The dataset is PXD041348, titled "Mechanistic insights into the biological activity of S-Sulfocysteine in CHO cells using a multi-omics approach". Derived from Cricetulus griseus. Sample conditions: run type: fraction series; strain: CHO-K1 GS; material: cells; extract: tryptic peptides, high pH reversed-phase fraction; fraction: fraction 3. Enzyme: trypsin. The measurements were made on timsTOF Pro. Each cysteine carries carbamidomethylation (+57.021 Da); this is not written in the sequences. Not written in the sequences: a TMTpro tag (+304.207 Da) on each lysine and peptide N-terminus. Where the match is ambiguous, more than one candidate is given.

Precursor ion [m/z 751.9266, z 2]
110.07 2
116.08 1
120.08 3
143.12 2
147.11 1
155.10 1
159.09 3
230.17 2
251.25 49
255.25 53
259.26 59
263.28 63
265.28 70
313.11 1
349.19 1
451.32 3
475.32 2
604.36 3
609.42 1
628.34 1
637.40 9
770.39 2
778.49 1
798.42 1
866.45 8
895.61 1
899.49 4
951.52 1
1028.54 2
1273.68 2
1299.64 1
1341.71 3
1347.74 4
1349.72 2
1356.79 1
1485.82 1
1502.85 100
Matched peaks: y(1) +K at 451.32, y(2) +W at 637.40, y(4) +FD at 899.49, y(5) +E at 1028.54, b(2) +GI at 475.32, b(3) +E at 604.36, b(5) +FD at 866.45, parent at 1502.85, immonium F at 120.08, immonium W at 159.09
Best candidate: GIEFDWK, probability 90%
Mods: only the fixed ones
Elemental formula: C59[13C]14H109N11[15N]4O18
Monoisotopic mass: 1501.8426 Da
Mass error: -2.6 ppm
Bond coverage: 4 of 6
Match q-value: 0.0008
Precursor neutral mass: 1501.839 Da
Order not shown by the fragments: G1-I2, F4-D5